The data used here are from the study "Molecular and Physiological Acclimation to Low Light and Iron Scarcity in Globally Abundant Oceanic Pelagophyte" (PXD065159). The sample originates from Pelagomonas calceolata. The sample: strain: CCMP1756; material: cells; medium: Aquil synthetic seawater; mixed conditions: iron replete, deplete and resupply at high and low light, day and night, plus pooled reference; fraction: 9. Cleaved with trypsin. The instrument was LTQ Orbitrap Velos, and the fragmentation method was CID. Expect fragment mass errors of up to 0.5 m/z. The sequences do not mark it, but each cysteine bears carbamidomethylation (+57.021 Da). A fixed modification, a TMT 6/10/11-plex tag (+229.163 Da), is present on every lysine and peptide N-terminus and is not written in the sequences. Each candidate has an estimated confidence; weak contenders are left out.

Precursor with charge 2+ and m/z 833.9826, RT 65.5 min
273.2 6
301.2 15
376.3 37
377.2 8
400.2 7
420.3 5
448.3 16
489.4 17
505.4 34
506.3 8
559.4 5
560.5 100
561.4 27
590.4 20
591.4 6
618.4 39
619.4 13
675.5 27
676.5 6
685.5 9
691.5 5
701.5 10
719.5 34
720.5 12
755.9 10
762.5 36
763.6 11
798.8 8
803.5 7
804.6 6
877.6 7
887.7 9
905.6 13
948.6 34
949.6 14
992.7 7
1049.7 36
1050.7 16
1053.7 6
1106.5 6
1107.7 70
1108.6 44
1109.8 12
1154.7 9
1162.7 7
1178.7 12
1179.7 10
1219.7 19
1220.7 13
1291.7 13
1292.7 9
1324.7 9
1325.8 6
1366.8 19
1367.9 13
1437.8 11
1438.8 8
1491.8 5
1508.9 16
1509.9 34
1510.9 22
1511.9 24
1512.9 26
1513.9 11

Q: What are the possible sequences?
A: AFGLTWSDALK 99%

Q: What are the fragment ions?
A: y(3) = 560.5 | b(8) = 1107.7 | b(8) iso1 = 1108.6 | b(4) = 618.4 | y(1) = 376.3 | y(7) = 1049.7 | y(5) = 762.5 | b(3) = 505.4 | b(5) = 719.5 | y(6) = 948.6 | y(3) iso1 = 561.4 | y(4) = 675.5 | a(4) = 590.4 | y(10) = 1366.8 | y(9) = 1219.7 | y(2) = 489.4 | y(7) iso1 = 1050.7 | b(2) = 448.3 | b(1) = 301.2 | y(6) iso1 = 949.6 | y(9) iso1 = 1220.7 | b(4) iso1 = 619.4 | b(6) = 905.6 | b(10) = 1291.7 | y(10) iso1 = 1367.9 | b(9) = 1178.7 | b(5) iso1 = 720.5 | y(5) iso1 = 763.6 | b(9) iso1 = 1179.7 | b(5)-H2O = 701.5 | b(10) iso1 = 1292.7 | y(1) iso1 = 377.2 | b(3) iso1 = 506.3 | b(7) = 992.7 | a(6) = 877.6 | y(8) = 1162.7 | a(1) = 273.2 | y(4) iso1 = 676.5 | a(2) = 420.3 | a(5) = 691.5